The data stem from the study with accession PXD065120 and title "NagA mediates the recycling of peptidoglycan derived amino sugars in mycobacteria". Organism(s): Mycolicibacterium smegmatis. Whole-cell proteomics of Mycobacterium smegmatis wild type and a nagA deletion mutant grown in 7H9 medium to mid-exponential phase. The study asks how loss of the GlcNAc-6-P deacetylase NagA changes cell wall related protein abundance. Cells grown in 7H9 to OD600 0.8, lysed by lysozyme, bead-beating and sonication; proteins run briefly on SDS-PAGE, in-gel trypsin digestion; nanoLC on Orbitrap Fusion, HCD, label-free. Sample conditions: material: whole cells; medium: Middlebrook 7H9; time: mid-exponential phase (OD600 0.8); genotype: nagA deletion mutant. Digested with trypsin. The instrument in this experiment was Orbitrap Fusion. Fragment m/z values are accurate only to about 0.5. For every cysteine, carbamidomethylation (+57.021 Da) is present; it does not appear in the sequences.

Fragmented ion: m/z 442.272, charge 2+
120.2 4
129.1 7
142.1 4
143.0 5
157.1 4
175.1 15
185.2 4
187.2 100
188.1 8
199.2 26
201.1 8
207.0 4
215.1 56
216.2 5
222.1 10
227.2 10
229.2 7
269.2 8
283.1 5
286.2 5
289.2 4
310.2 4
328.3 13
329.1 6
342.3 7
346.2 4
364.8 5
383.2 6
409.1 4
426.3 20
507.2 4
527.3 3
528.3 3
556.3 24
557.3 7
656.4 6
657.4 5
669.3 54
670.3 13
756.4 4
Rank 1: TLLLPGNR
Posterior probability: 99%
Calculated mass: 882.5287 Da | Bonds covered: 6 of 7 | Taxon: Mycolicibacterium smegmatis | Neutral mass: 882.529 Da
Fragment ions: 175.1: y1 +R, 289.2: y2 +N, 346.2: y3 +G, 222.1: y4++ +P, 556.3: y5 +L, 669.3: y6 +L, 215.1: b2 +TL, 328.3: b3 +L, 157.1: y1-H2O, 426.3: y4-NH3, 310.2: b3-H2O, 187.2: a2, 557.3: y5 M+1, 670.3: y6 M+1